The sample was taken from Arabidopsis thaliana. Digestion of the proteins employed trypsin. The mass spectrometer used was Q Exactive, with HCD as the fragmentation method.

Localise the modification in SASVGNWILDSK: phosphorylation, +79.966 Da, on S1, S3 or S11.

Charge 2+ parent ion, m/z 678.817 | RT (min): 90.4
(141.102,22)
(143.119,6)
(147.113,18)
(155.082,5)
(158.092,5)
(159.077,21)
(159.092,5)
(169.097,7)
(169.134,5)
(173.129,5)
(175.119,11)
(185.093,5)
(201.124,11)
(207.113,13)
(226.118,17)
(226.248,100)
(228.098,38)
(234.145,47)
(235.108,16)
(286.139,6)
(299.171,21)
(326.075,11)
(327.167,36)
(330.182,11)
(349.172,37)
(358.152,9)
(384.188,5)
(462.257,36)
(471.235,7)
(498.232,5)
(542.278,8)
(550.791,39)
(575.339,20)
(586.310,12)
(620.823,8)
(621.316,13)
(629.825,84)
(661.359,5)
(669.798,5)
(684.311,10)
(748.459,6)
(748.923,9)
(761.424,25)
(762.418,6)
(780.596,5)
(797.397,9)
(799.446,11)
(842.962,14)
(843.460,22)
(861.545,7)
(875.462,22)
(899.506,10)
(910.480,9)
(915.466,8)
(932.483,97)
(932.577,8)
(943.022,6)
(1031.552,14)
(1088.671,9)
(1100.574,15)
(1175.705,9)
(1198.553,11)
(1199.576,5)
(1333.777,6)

Modification at S3 explains b2 at 159.077 and y10 at 1198.553; modification at S1 does not. On the basis of y2 at 234.145, y3 at 349.172 and y8 at 932.483, the site that fits is S3, not S11. The site of modification is S3; the peptide is SAS(ph)VGNWILDSK.

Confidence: 99%
Marked peaks: y1 (147.11), y2 (234.15), y3 (349.17), y4 (462.26), y5 (575.34), y6 (761.42), y7 (875.46), y8 (932.48), y9 (1031.55), y10 (1198.55), b2 (159.08), b3 (326.08), y8-NH3 (915.47), y10-H3PO4 (1100.57), y10-H3PO4^2+ (550.79), y11-H3PO4^2+ (586.31), b3-H3PO4 (228.10), b4-H3PO4 (327.17), b5-H3PO4 (384.19), b6-H3PO4 (498.23), b7-H3PO4 (684.31), b8-H3PO4 (797.40), b9-H3PO4 (910.48), parent-H3PO4^2+ (629.83), int GNW (358.15), int GNWI (471.24), imm W (159.09)
Probable co-eluting peptide: FSISTYSASGVALTSTALKK (3+), giving b2 (235.11), y7 (748.46), y8 (861.55), y9 (932.58), y11 (1088.67), y12 (1175.71), y14 (1333.78)